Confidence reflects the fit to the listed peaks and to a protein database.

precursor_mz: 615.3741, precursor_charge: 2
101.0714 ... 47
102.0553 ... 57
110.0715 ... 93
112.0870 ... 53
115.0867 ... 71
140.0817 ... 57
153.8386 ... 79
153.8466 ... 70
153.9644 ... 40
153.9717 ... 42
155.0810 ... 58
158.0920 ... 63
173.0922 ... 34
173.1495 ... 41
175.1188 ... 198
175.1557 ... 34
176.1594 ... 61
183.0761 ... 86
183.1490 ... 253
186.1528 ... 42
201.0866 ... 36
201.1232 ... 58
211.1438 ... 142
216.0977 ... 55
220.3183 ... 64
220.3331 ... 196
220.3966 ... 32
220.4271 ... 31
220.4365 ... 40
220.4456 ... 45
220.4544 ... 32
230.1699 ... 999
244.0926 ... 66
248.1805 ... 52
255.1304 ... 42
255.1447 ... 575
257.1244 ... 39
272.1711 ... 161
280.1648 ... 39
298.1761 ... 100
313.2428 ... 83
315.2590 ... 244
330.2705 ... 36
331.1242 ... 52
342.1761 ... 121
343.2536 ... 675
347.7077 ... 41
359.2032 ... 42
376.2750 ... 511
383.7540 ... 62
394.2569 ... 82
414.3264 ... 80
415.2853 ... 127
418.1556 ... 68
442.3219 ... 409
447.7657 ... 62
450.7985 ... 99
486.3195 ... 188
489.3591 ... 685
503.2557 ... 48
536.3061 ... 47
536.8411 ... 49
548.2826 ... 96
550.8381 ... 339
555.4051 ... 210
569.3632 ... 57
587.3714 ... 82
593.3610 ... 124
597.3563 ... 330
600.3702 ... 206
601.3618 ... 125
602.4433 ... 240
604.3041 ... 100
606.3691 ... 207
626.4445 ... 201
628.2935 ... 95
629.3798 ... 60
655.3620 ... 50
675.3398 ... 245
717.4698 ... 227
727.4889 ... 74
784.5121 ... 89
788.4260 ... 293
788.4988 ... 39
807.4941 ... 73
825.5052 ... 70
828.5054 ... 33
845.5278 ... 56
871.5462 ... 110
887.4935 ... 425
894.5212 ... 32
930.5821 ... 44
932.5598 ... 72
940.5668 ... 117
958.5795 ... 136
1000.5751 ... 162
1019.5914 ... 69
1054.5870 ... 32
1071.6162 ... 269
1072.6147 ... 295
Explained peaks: y1 +R 175.12, y2 +P 272.17, y3 +S 359.20, y5 +GS 503.26, y6 +T 604.30, y7 +A 675.34, y8 +I 788.43, y9 +V 887.49, b1 +[+229.1629]-L 343.25, b2 +V 442.32, b3 +I 555.41, b4 +A 626.44, b5 +T 727.49, b6 +G 784.51, b7 +S 871.55, b8 +S 958.58, y1-NH3 158.09, y2-NH3 255.14, y3-NH3 342.18, b8-H2O 940.57, a1 315.26, a2 414.33, a8 930.58, prec-H2O++ 606.37, Imm-R-NH3 112.09, whole tag 230.17
Proposed sequence: [+229.1629]-LVIATGSSPR [secure]
Molecular formula: C51[13C]4H97N14[15N]O16; Matched intensity: 44%; Residues the ladder does not order: none

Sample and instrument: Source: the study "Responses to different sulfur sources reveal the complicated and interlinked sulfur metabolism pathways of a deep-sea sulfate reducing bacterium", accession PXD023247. Sample: Oceanidesulfovibrio marinus. Sample details: run type: fraction series; strain: CS1; material: cells. The sample was digested using trypsin. Which instrument and fragmentation? Q Exactive Plus and HCD.